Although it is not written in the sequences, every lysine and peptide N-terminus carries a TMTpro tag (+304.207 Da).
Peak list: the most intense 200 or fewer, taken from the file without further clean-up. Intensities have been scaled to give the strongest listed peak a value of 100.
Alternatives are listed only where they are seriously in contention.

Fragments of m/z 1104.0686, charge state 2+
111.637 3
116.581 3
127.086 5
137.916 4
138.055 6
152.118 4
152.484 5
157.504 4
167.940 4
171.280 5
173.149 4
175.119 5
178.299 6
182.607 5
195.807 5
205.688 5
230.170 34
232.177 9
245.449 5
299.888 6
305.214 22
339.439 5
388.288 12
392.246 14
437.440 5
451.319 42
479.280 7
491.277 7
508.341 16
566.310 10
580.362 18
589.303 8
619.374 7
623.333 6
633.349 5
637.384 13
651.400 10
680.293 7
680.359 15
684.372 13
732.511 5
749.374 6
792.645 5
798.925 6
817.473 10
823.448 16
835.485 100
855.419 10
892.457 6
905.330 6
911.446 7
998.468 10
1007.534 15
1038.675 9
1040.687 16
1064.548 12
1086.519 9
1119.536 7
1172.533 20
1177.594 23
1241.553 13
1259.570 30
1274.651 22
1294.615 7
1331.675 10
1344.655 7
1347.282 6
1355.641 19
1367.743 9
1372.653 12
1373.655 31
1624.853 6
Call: SSSGGSSGSSSSIPSAEK [very strong]
Modified residues: only the fixed ones
Elemental formula: C77[13C]14H153N21[15N]4O37
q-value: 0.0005
Neutral mass: 2206.123 Da
Order not shown by the fragments: S6-G8, P14-S15
Annotated peaks:
451.319	y1 +K
580.362	y2 +E
651.400	y3 +A
835.485	y5 +PS
392.246	b1 +S
479.280	b2 +S
566.310	b3 +S
623.333	b4 +G
680.359	b5 +G
911.446	b8 +SSG
998.468	b9 +S
1172.533	b11 +SS
1259.570	b12 +S
1372.653	b13 +I
817.473	y5-H2O
749.374	b6-H2O
1241.553	b12-H2O
1344.655	a13
305.214	tag ion

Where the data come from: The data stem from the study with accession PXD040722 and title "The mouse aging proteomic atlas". The origin of the sample is Mus musculus. The sample: strain: C57BL/6J; genotype: wild type; mixed in run: ages 6, 15, 24 and 30 months. Cleaved with trypsin. Measured on Orbitrap Fusion Lumos.